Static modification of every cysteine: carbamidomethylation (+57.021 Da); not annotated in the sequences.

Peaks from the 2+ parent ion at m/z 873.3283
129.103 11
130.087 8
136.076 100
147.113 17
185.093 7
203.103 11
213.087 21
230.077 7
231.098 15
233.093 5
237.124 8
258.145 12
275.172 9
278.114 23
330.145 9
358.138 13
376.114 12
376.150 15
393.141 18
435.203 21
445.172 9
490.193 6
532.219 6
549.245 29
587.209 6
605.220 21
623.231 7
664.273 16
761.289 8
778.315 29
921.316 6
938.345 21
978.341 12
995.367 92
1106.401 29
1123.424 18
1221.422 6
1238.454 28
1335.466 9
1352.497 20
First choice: ETYNDQGCNDNCQK
Confidence: confident, 99%
Not ruled out: none
Calculated mass: 1744.6417 Da
Precursor error: +0.2 ppm
Matched intensity: 92%
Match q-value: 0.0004
Interpreted peaks: 147.113 is y1, 275.172 is y2, 435.203 is y3, 549.245 is y4, 664.273 is y5, 778.315 is y6, 938.345 is y7, 995.367 is y8, 1123.424 is y9, 1238.454 is y10, 1352.497 is y11, 231.098 is b2, 623.231 is b5, 129.103 is y1-H2O, 130.087 is y1-NH3, 258.145 is y2-NH3, 532.219 is y4-NH3, 761.289 is y6-NH3, 921.316 is y7-NH3, 978.341 is y8-NH3, 1106.401 is y9-NH3, 1221.422 is y10-NH3, 1335.466 is y11-NH3, 213.087 is b2-H2O, 376.150 is b3-H2O, 490.193 is b4-H2O, 605.220 is b5-H2O, 203.103 is a2, 230.077 is internal ND, 278.114 is internal YN, 358.138 is internal NDQ, 393.141 is internal YND, 136.076 is imm Y

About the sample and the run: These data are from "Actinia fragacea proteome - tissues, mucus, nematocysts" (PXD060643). The sample originates from Actinia fragacea. Sample conditions: extract: SDT buffer protein extract, trypsin digest. Digested with trypsin. Instrument: Q Exactive HF, HCD.